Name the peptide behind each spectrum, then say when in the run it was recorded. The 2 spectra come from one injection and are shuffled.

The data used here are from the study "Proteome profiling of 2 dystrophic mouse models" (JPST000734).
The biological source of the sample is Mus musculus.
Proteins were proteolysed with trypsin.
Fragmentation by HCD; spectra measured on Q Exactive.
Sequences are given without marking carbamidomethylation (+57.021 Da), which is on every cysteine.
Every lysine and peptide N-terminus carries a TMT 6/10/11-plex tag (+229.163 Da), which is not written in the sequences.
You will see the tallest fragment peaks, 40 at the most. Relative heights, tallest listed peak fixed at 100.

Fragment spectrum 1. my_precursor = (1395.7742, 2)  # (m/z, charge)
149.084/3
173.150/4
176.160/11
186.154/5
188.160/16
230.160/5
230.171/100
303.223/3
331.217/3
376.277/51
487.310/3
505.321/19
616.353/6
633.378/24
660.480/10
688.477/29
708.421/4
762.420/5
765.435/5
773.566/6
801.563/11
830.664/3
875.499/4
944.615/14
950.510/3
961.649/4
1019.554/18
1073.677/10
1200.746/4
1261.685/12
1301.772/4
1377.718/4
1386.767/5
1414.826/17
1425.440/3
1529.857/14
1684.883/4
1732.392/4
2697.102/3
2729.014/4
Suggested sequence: TKLE[Methyl]QQVDDLEGSLEQEK
Conf.: strong
Fragment matches:
230.17  intact tag
303.22  a_1+
331.22  b_1+
376.28  y_1+
487.31  y_2-H2O+
505.32  y_2+
616.35  y_3-NH3+
633.38  y_3+
660.48  a_2+
688.48  b_2+
762.42  y_4+
765.44  b_9++
773.57  a_3+
801.56  b_3+
875.50  y_5+
944.62  b_4+
1019.55  y_7+
1200.75  b_6+
1261.69  y_9+
1386.77  parent-H2O++
1414.83  b_8+
1529.86  b_9+
Recorded at 52.6 min

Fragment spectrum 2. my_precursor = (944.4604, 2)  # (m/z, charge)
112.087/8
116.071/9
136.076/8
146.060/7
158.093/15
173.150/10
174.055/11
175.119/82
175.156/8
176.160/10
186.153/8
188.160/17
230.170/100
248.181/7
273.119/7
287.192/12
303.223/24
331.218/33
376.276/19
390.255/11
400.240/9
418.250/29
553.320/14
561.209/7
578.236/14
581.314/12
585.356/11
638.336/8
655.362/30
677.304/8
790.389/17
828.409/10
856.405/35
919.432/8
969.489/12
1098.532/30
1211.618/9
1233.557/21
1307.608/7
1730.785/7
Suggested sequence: TSYGW[Dioxidation]IEIVGCADR
Conf.: strong
Fragment matches:
112.09  imm. R-NH3
136.08  imm. Y
158.09  y_1-NH3+
175.12  y_1+
230.17  intact tag
273.12  y_2-NH3+
303.22  a_1+
331.22  b_1+
390.26  a_2+
400.24  b_2-H2O+
418.25  b_2+
553.32  a_3+
561.21  y_5-NH3+
578.24  y_5+
581.31  b_3+
638.34  b_4+
677.30  y_6+
790.39  y_7+
828.41  a_5+
856.41  b_5+
919.43  y_8+
969.49  b_6+
1098.53  b_7+
1211.62  b_8+
1233.56  y_10-NH3+
1307.61  y_11+
Recorded at 51.3 min